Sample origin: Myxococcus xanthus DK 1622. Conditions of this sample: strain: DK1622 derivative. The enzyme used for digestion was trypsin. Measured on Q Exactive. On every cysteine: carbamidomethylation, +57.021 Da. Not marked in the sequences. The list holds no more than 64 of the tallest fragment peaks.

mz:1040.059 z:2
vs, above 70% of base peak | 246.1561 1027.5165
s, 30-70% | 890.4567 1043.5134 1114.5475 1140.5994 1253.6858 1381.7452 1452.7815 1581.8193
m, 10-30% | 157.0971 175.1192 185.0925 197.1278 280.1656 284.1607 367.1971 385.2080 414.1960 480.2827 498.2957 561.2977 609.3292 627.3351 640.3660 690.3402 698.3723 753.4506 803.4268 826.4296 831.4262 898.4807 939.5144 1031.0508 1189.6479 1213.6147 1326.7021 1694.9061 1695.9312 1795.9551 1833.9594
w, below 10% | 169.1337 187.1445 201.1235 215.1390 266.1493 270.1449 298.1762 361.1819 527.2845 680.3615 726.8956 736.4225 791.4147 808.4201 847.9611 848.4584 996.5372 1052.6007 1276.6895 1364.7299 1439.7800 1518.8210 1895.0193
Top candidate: SPVTLEAQIIHSLESLDAR 99%
Modifications: none | Elemental formula: C90H151N25O31 | Theoretical neutral mass: 2078.1008 Da | Bonds covered: 17 of 18 | Measured neutral mass: 2078.103 Da
Peaks accounted for: 246.1561 y2 | 1027.5165 y9 | 1140.5994 y10 | 890.4567 y8 | 1452.7815 y13 | 1253.6858 y11 | 1581.8193 y14 | 1381.7452 y12 | 367.1971 b4-H2O | 385.2080 b4 | 627.3351 b6 | 480.2827 b5-H2O | 826.4296 b8 | 561.2977 y5 | 939.5144 b9 | 284.1607 b3 | 698.3723 b7 | 1833.9594 b17 | 185.0925 b2 | 1694.9061 y15 | 1031.0508 parent-H2O^2 | 1795.9551 y16 | 898.4807 y16^2 | 803.4268 y7 | 498.2957 b5 | 175.1192 y1 | 157.0971 a2 | 690.3402 y6 | 609.3292 b6-H2O | 280.1656 PVT-H2O internal | 1189.6479 b11 | 197.1278 PV internal | 266.1493 b3-H2O | 361.1819 y3 | 298.1762 PVT internal | 680.3615 b7-H2O | 169.1337 PV-CO internal | 201.1235 VT internal | 1518.8210 b14 | 848.4584 y15^2 isotope | 1052.6007 b10 | 808.4201 b8-H2O | 996.5372 y18^2 | 215.1390 TL internal | 726.8956 y13^2 | 847.9611 y15^2 | 187.1445 TL-CO internal | 791.4147 y14^2 | 1895.0193 y17 | 1276.6895 b12